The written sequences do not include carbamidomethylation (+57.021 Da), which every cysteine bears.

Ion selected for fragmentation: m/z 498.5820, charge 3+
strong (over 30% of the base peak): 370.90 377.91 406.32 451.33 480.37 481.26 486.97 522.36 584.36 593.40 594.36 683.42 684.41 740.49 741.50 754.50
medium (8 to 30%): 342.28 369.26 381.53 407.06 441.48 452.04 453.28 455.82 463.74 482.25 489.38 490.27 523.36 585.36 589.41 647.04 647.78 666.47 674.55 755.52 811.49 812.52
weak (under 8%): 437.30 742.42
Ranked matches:
  SNDPVAVAFADM[Oxidation]LK, high, 99%
Modified residues: oxidation on M12 | Calculated monoisotopic mass: 1492.7232 Da | Mass error: +0.7 ppm | Explained intensity: 81% | Bonds covered: 8 of 13 | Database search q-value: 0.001 | From protein: Tropomodulin-3 (Tmod3, Q9JHJ0) | Residues: 239-252 | Species: Mus musculus | Observed mass: 1492.724 Da
Annotated peaks:
- b7^2, 342.28
- y6^2, 370.90
- b8^2, 377.91
- y7^2, 406.32
- b9^2, 451.33
- y8^2, 455.82
- b10^2, 486.97
- y4, 522.36
- y4+i, 523.36
- b6, 584.36
- b6+i, 585.36
- y11^2, 589.41
- y5, 593.40
- y5+i, 594.36
- y12^2, 647.04
- b13^2, 674.55
- b7, 683.42
- b7+i, 684.41
- y6, 740.49
- y6+i, 741.50
- b8, 754.50
- b8+i, 755.52
- y7, 811.49
- y7+i, 812.52

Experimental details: This one is from Mus musculus. FLAG immunopurification from whole cell extracts, SDS-PAGE with silver staining, shotgun LC-MS/MS on an LTQ Orbitrap. Recorded for this sample: strain: Neuro2A; material: cells; extract: FLAG immunoprecipitate. The proteins had been digested by trypsin. Spectra were acquired on LTQ Orbitrap. Fragments were measured at unit resolution, so match them within 0.5 m/z.